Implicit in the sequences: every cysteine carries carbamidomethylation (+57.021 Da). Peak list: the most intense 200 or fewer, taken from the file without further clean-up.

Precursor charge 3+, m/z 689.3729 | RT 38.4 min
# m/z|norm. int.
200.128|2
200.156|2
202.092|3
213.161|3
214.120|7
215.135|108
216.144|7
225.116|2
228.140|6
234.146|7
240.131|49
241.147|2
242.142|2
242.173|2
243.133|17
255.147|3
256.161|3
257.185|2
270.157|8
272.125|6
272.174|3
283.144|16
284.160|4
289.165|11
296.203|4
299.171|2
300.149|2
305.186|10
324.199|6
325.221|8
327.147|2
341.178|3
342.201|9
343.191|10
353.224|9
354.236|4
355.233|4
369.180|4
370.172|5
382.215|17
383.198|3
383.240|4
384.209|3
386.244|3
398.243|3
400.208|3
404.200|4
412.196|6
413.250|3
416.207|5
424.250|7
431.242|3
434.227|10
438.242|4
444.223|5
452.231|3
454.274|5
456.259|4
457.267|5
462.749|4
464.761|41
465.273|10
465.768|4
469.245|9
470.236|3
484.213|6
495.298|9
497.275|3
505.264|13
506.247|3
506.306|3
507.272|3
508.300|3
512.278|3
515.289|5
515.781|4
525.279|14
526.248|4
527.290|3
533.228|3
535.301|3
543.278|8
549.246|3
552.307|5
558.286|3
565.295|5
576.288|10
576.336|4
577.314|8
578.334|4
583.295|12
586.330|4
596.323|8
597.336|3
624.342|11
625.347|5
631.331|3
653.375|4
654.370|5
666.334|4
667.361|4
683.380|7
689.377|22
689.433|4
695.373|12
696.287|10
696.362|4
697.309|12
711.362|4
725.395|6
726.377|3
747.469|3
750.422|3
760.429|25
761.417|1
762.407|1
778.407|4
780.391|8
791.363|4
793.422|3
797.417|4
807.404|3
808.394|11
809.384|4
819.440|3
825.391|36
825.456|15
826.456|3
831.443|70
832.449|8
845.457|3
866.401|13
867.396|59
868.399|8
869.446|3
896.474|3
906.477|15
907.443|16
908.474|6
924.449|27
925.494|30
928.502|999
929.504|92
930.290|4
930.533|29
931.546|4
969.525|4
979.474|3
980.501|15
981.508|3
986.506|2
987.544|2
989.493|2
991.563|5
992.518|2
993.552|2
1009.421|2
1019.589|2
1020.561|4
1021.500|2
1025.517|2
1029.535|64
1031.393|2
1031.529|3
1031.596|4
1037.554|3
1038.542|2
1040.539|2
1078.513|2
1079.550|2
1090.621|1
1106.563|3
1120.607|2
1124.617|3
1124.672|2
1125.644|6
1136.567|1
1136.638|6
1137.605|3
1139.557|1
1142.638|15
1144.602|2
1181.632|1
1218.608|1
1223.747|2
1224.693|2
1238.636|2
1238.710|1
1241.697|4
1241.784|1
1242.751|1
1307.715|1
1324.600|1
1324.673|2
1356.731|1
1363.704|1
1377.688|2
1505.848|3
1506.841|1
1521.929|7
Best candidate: ELVNSPANVLTPAALAAEASK - 0.90
Mods: none
Calculated mass: 2065.1055 Da
Precursor error: -4.2 ppm
Matched intensity: 72%
Protein: Cytosol aminopeptidase domain-containing protein (COLO4_18809, A0A1R3J7R5)
Position in protein: 269-289
Taxon: Corchorus olitorius
Ions assigned: 234.15 y2, 305.19 y3, 434.23 y4, 505.26 y5, 576.29 y6, 760.43 y8, 831.44 y9, 928.50 y10, 464.76 y10++, 1029.54 y11, 515.29 y11++, 1142.64 y12, 1241.70 y13, 762.41 y16++, 243.13 b2, 342.20 b3, 456.26 b4, 543.28 b5, 711.36 b7, 825.39 b8, 924.45 b9, 1037.55 b10, 1377.69 b14, 416.21 y4-H2O, 558.29 y6-H2O, 1124.62 y12-H2O, 1125.64 y12-NH3, 1224.69 y13-NH3, 1505.85 y16-H2O, 797.42 y17-NH3++, 225.12 b2-H2O, 324.20 b3-H2O, 438.24 b4-H2O, 525.28 b5-H2O, 526.25 b5-NH3, 807.40 b8-H2O, 808.39 b8-NH3, 906.48 b9-H2O, 907.44 b9-NH3, 1020.56 b10-NH3, 1120.61 b11-H2O, 1218.61 b12-NH3, 215.14 a2, 896.47 a9, 683.38 prec-H2O+++, 689.38 prec+++, 213.16 internal LV, 214.12 internal VN, 240.13 internal PAA, 256.16 internal AAL, 272.13 internal AAE, 341.18 internal TPAA, 370.17 internal NSPA, 398.24 internal ANVL, 424.25 internal PAALA, 809.38 b8-NH3 M+1, 832.45 y9 M+1, 929.50 y10 M+1, 1038.54 b10 M+1, 1506.84 y16-H2O M+1
Likely co-fragmented peptide: LNTASAIASGTVLGIYEDNR (3+), giving 533.23 y4, 696.29 y5, 866.40 y7, 979.47 y8

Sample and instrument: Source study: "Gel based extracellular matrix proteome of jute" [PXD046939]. Sample from Corchorus olitorius. The study builds a reference extracellular matrix (cell wall) proteome of jute seedlings, the stem-rot-susceptible cultivar O-4. The ECM fraction was purified by mechanical disruption and CaCl2 extraction, checked for purity against crude extract and supernatants on 1-D gels, and gel bands of the enriched fraction were identified by LC-MS/MS in three biological replicates. Seedling ECM isolated by grinding, washing, CaCl2 extraction, filtration, concentration and dialysis; 1-D SDS-PAGE, Coomassie staining, in-gel trypsin digestion of bands; Eksigent nanoLC C18 on TripleTOF 6600, positive IDA mode. Conditions of this sample: strain: O-4; material: seedling. The proteins underwent trypsin digestion. Spectrometer: TripleTOF 6600.